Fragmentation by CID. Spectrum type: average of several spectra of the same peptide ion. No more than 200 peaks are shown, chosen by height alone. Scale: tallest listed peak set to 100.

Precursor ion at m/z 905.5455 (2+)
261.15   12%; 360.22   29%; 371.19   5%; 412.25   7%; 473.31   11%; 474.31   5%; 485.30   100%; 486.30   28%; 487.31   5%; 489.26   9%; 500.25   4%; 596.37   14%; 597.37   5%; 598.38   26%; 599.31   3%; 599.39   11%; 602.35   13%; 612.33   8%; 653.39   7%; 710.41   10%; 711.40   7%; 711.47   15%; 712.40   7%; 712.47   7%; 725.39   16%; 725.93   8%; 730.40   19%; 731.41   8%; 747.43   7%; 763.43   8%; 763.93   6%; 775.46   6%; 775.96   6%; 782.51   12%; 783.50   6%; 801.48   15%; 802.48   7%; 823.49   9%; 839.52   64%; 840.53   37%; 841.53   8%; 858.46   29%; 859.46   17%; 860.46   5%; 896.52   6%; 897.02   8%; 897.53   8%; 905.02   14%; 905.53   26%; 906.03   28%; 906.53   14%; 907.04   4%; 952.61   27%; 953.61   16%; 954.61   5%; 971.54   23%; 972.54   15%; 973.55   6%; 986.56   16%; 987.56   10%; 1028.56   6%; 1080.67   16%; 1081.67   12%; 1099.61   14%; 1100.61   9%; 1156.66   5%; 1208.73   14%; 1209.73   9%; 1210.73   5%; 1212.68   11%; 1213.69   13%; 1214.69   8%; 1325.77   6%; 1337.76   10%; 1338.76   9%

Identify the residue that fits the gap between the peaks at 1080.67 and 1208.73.
The separation is 128.06, consistent with glutamine (Q) at residue mass 128.06.

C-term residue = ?
The residue is lysine (K).

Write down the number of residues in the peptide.
16 amino acid residues.

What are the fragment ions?
485.30 → y4
598.38 → y5 +L
711.47 → y6 +L
782.51 → y7 +A
839.52 → y8 +G
952.61 → y9 +I
1080.67 → y10 +Q
1208.73 → y11 +Q
1337.76 → y12 +E
725.93 → y13(2+) +I
775.46 → y14(2+) +V
261.15 → b2 +LF
360.22 → b3 +V
473.31 → b4 +I
602.35 → b5 +E
730.40 → b6 +Q
858.46 → b7 +Q
971.54 → b8 +I
1028.56 → b9 +G
1099.61 → b10 +A
1212.68 → b11 +L
1325.77 → b12 +L
896.52 → precursor-H2O(2+)
897.02 → precursor-NH3(2+)
905.53 → precursor(2+)
371.19 → int IEQ
489.26 → int FVIE
474.31 → b4 13C
486.30 → y4 13C
487.31 → y4 13C2
599.39 → y5 13C
712.47 → y6 13C
731.41 → b6 13C
775.96 → y14(2+) 13C
783.50 → y7 13C
840.53 → y8 13C
841.53 → y8 13C2
859.46 → b7 13C
860.46 → b7 13C2
897.53 → precursor-NH3(2+) 13C
906.03 → precursor(2+) 13C
906.53 → precursor(2+) 13C2
907.04 → precursor(2+) 13C3
953.61 → y9 13C
954.61 → y9 13C2
972.54 → b8 13C
973.55 → b8 13C2
1081.67 → y10 13C
1100.61 → b10 13C
1209.73 → y11 13C
1210.73 → y11 13C2
1213.69 → b11 13C
1214.69 → b11 13C2
1338.76 → y12 13C

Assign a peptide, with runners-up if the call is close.
LFVIEQQIGALLPLQK, 99%